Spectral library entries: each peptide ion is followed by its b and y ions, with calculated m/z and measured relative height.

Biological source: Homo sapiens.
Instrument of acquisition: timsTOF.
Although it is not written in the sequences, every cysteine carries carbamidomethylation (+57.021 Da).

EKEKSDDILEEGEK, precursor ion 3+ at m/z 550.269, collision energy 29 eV
> 333.177	0.51 (y3)
> 352.677	0.52 (y6^2)
> 409.219	0.39 (y7^2)
> 416.688	1.00 (b7^2)
> 462.219	0.23 (y4)
> 473.230	0.61 (b8^2)
> 591.262	0.50 (y5)
> 631.809	0.89 (y11^2)
> 687.325	0.39 (b12^2)
> 696.330	0.38 (y12^2)
> 704.346	0.23 (y6)
> 717.341	0.25 (b6)
> 760.378	0.48 (y13^2)
> 817.430	0.57 (y7)
> 832.368	0.45 (b7)
> 932.457	0.13 (y8)

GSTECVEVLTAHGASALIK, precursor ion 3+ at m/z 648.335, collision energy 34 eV
> 484.780	0.66 (y10^2)
> 590.856	0.78 (y12^2)
> 655.377	0.62 (y13^2)
> 659.409	0.55 (y7)
> 704.912	1.00 (y14^2)
> 784.927	0.84 (y15^2)
> 796.468	0.47 (y8)
> 867.505	0.68 (y9)
> 968.552	0.09 (y10)
> 1147.530	0.38 (b11)
> 1180.705	0.21 (y12)

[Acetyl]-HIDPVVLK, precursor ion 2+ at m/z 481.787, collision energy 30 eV
> 260.197	0.64 (y2)
> 359.265	0.21 (y3)
> 458.334	0.51 (y4)
> 505.241	0.67 (b4)
> 604.309	1.00 (b5)
> 703.377	0.51 (b6)
> 816.461	0.18 (b7)

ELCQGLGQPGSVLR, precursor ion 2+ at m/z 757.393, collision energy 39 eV
> 288.203	0.18 (y2)
> 387.271	0.19 (y3)
> 403.165	0.28 (b3)
> 474.303	0.51 (y4)
> 531.223	0.25 (b4)
> 531.325	0.15 (y5)
> 588.245	0.58 (b5)
> 628.378	1.00 (y6)
> 701.329	0.25 (b6)
> 756.436	0.14 (y7)
> 758.350	0.09 (b7)
> 813.458	0.78 (y8)
> 926.542	0.26 (y9)
> 983.563	0.45 (y10)
> 1111.622	0.24 (y11)
> 1271.652	0.18 (y12)
> 1384.737	0.19 (y13)

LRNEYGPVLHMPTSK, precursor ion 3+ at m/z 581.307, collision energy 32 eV
> 335.193	0.24 (y3)
> 350.676	0.53 (y6^2)
> 367.185	0.44 (b6^2)
> 407.218	0.69 (y7^2)
> 415.711	0.61 (b7^2)
> 432.245	0.50 (y4)
> 513.278	1.00 (b4)
> 533.789	0.42 (y10^2)
> 563.286	0.33 (y5)
> 590.317	0.47 (b10^2)
> 655.837	0.50 (b11^2)
> 676.341	0.43 (b5)
> 700.345	0.88 (y6)
> 704.364	0.26 (b12^2)
> 733.363	0.99 (b6)
> 754.888	0.52 (b13^2)
> 813.429	0.41 (y7)
> 814.914	0.23 (y14^2)
> 912.497	0.28 (y8)
> 929.484	0.23 (b8)
> 1009.550	0.38 (y9)
> 1042.568	0.34 (b9)

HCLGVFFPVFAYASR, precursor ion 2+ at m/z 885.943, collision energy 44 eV
> 298.097	0.80 (b2)
> 411.181	0.97 (b3)
> 468.202	0.58 (b4)
> 496.251	0.27 (y4)
> 567.271	0.64 (b5)
> 567.289	1.00 (y5)
> 714.339	0.87 (b6)
> 714.357	0.60 (y6)
> 813.425	0.47 (y7)
> 861.408	0.61 (b7)
> 910.478	0.73 (y8)
> 1057.529	0.43 (b9)
> 1057.547	0.39 (y9)
> 1204.597	0.30 (b10)
> 1204.615	0.31 (y10)
> 1303.683	0.09 (y11)
> 1360.705	0.08 (y12)